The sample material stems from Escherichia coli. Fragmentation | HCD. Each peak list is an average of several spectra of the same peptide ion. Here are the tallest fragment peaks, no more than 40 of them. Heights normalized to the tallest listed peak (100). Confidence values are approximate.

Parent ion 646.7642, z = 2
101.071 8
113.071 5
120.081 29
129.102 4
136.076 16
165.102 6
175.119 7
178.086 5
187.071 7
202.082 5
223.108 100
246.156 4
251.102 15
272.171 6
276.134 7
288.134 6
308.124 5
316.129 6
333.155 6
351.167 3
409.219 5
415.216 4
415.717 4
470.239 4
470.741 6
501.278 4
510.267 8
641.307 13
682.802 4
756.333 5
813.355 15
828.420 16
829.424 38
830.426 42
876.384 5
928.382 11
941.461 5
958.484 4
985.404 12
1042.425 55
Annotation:
- 175.12: y1 +R
- 246.16: y2 +A
- 409.22: y3 +Y
- 510.27: y4 +T
- 641.31: y5 +M
- 756.33: y6 +D
- 813.36: y7 +G
- 928.38: y8 +N[Deamidated]
- 985.40: y9 +G
- 1042.43: y10 +G
- 251.10: b2 +SY
- 308.12: b3 +G
- 223.11: a2
- 136.08: Imm-Y
Possible peptides:
1. SYGGN[Deamidated]GDMTYAR, probability 0.99
Calculated mass: 1291.5139 Da
Protein: Outer membrane porin F (ompF, P02931)
Protein's organism: Escherichia coli
Residues whose order the peaks leave open: S1-Y2